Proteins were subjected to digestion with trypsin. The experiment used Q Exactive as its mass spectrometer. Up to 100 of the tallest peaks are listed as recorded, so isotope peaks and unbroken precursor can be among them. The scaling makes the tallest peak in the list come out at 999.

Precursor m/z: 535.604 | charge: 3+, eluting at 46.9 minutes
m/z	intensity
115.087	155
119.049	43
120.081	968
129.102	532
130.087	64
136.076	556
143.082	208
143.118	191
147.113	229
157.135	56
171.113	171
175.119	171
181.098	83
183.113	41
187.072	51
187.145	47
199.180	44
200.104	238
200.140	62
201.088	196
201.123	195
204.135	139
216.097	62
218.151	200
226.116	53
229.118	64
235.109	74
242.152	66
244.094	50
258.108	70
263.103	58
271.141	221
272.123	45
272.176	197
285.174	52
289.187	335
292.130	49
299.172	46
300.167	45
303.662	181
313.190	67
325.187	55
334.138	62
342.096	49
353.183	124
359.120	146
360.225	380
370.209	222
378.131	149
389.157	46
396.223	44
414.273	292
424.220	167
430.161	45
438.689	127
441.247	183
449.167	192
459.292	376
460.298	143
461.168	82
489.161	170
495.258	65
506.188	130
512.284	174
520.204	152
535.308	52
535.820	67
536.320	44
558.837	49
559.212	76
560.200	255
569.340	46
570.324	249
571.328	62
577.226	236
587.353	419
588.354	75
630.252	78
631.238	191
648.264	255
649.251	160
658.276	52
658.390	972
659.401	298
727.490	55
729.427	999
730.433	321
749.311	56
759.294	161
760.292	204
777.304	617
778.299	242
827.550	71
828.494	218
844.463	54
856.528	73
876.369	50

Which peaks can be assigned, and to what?
147.113 → y1+ +K
218.151 → y2+ +A
289.187 → y3+ +A
360.225 → y4+ +A
459.292 → y5+ +V
587.353 → y6+ +Q
658.390 → y7+ +A
729.427 → y8+ +A
828.494 → y9+ +V
244.094 → b2+ +QD
359.120 → b3+ +D
506.188 → b4+ +F
577.226 → b5+ +A
648.264 → b6+ +A
777.304 → b7+ +E
876.369 → b8+ +V
129.102 → y1-H2O+
130.087 → y1-NH3+
200.140 → y2-H2O+
201.123 → y2-NH3+
570.324 → y6-NH3+
342.096 → b3-NH3+
489.161 → b4-NH3+
559.212 → b5-H2O+
560.200 → b5-NH3+
630.252 → b6-H2O+
631.238 → b6-NH3+
759.294 → b7-H2O+
216.097 → a2+
749.311 → a7+
115.087 → internal-AA-CO
143.082 → internal-AA
143.118 → internal-VA-CO
171.113 → internal-VA
200.104 → internal-AQ
201.088 → internal-AE
229.118 → internal-EV
235.109 → internal-DF-CO
242.152 → internal-VAA
263.103 → internal-DF
271.141 → internal-AAQ
272.123 → internal-AAE
299.172 → internal-AQV
313.190 → internal-VAAA
334.138 → internal-DFA
370.209 → internal-VAAQ
378.131 → internal-DDF
449.167 → internal-DDFA
120.081 → imm. F
460.298 → y5+ isotope
571.328 → y6-NH3+ isotope
588.354 → y6+ isotope
730.433 → y8+ isotope

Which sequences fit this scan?
QDDFAAEVAAQVAAAK
How sure: 0.99
Also possible: none

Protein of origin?
Elongation factor Ts (tsf, A0AA88Z7Q1, Burkholderia cepacia), residues 276 to 291; number of other genes with the same peptide: 1.

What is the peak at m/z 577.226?
The peak at m/z 577.226 is the ion b5+, which here means the first 5 residues (QDDFA), charge 1+.